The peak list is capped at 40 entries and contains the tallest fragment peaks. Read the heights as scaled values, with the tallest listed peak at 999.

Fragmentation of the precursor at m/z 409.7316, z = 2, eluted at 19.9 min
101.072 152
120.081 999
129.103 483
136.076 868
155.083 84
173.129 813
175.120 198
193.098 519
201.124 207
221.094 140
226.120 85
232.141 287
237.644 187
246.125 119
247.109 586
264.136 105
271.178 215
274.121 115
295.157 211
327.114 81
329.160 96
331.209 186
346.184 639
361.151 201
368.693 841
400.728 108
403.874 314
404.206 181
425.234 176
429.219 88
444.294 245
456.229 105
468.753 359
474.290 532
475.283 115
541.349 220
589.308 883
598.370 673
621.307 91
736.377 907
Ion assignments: 175.120: y1, 232.141: y2, 331.209: y3, 444.294: y4, 541.349: y5, 271.178: y5²⁺, 598.370: y6, 221.094: b2, 193.098: a2, 400.728: precursor-H2O²⁺, 136.076: imm. Y
Top candidate: GYGPLVGR 0.99
Elemental formula: C37H59N11O10
Calculated monoisotopic mass: 817.4446 Da
Precursor error: +4.9 ppm
Explained intensity: 27%
Bonds covered: 6 of 7
Source protein: Glycosyltransferase RgtA/B/C/D-like domain-containing protein (C3Y92_01730, A0A4P6HLT5)
Protein positions: 249-256
Observed mass: 817.449 Da

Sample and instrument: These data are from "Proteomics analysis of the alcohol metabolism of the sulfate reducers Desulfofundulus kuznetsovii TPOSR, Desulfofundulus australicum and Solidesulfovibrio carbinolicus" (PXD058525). The sample: material: cells; genotype: wild type; treatment: electron donor: methanol; dose: 20 mM; medium: sulfate basal medium with cobalt and vitamin B12; time: mid-exponential phase. The enzyme used for digestion was trypsin. Recorded with HCD fragmentation (instrument: Orbitrap Exploris 480).